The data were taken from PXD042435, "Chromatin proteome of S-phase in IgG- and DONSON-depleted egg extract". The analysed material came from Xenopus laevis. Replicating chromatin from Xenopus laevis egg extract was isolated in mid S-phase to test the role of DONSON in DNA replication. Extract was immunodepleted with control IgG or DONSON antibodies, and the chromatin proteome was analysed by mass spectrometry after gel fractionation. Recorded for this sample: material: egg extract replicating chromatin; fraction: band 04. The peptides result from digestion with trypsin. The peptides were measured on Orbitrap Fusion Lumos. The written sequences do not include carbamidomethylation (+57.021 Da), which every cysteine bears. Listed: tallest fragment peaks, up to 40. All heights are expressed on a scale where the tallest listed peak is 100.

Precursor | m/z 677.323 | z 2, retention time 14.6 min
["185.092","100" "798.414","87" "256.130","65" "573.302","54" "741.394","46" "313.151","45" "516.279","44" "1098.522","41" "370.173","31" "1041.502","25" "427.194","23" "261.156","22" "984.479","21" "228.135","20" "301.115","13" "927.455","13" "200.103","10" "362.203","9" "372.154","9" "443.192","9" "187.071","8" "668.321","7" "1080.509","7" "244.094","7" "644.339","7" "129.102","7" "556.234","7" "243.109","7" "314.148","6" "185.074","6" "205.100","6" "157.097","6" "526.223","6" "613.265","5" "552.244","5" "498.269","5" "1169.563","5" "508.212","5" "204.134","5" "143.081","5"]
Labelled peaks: 204.13 is y2, 261.16 is y3, 362.20 is y4, 516.28 is y6, 573.30 is y7, 644.34 is y8, 741.39 is y9, 798.41 is y10, 927.46 is y11, 984.48 is y12, 1041.50 is y13, 1098.52 is y14, 1169.56 is y15, 185.09 is b2, 256.13 is b3, 313.15 is b4, 370.17 is b5, 427.19 is b6, 556.23 is b7, 613.27 is b8, 129.10 is y1-H2O, 498.27 is y6-H2O, 1080.51 is y14-H2O, 157.10 is a2, 228.14 is a3, 668.32 is precursor-H2O++, 143.08 is AA internal, 187.07 is GE internal, 200.10 is AAG internal, 243.11 is AGGG internal, 244.09 is GGE internal, 301.12 is GGGE internal
Call: (+42.01)-AAAGGGEGPAGPGTGGK, secure
Mods: acetylation on the N-terminus | Formula: C55H88N18O22 | Bonds covered: 13 of 16 | Protein match: Nuclear pore complex protein Nup153 (nup153.S, A0A1L8FSD4) | Measured neutral mass: 1352.631 Da